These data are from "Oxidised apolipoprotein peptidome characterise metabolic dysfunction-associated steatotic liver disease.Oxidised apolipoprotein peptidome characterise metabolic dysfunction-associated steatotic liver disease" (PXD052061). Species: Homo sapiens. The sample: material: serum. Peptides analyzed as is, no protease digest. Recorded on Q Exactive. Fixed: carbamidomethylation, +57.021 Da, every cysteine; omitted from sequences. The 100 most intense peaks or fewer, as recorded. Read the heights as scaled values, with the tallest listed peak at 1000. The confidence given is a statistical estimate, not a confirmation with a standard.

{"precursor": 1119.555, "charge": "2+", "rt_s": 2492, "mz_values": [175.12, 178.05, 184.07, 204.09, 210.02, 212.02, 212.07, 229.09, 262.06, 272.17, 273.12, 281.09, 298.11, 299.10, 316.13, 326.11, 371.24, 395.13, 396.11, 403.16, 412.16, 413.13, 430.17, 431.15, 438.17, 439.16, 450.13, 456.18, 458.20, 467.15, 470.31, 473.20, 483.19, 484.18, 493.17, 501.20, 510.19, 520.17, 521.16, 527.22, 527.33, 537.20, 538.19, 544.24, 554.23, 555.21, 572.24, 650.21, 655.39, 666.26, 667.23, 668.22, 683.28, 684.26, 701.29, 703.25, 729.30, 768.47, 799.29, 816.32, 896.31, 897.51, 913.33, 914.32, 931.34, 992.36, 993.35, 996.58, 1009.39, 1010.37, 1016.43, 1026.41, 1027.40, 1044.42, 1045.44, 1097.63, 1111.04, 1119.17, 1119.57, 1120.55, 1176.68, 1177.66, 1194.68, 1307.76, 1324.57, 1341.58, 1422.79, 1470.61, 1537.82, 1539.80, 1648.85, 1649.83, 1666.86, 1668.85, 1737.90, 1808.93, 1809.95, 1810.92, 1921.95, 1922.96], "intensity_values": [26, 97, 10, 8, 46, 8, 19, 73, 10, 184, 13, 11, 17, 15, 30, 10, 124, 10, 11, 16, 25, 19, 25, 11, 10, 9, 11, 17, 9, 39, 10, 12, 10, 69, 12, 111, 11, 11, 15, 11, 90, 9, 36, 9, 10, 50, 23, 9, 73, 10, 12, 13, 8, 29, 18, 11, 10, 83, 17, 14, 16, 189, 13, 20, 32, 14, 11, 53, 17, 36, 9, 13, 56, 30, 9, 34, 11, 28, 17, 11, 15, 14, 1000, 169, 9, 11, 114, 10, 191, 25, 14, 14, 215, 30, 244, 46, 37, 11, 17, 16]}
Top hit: NNSNAAEDDLPTVELQGVVPR
Estimated probability: 0.99
Measured neutral mass: 2237.095 Da
Fragment assignments: 1194.68 is y11 | 1737.90 is y16 | 1666.86 is y15 | 1537.82 is y14 | 897.51 is y8 | 272.17 is y2 | 1307.76 is y12 | 371.24 is y3 | 1422.79 is y13 | 501.20 is b5 | 527.33 is y5 | 768.47 is y7 | 229.09 is b2 | 655.39 is y6 | 484.18 is b5-NH3 | 1027.40 is b10-NH3 | 996.58 is y9 | 555.21 is b6-NH3 | 1808.93 is y17 | 1097.63 is y10 | 931.34 is b9 | 1044.42 is b10 | 316.13 is b3 | 684.26 is b7-NH3 | 175.12 is y1 | 430.17 is b4 | 412.16 is b4-H2O | 572.24 is b6 | 914.32 is b9-NH3 | 413.13 is b4-NH3 | 212.07 is b2-NH3 | 701.29 is b7 | 298.11 is b3-H2O | 799.29 is b8-NH3 | 1176.68 is y11-H2O | 299.10 is b3-NH3 | 1649.83 is y15-NH3 | 816.32 is b8 | 1648.85 is y15-H2O | 1177.66 is y11-NH3 | 273.12 is int(SNA) | 913.33 is b9-H2O | 1026.41 is b10-H2O | 1341.58 is b13 | 1111.04 is precursor-NH3++ | 470.31 is y4 | 483.19 is b5-H2O | 554.23 is b6-H2O | 1016.43 is a10 | 1324.57 is b13-NH3 | 683.28 is b7-H2O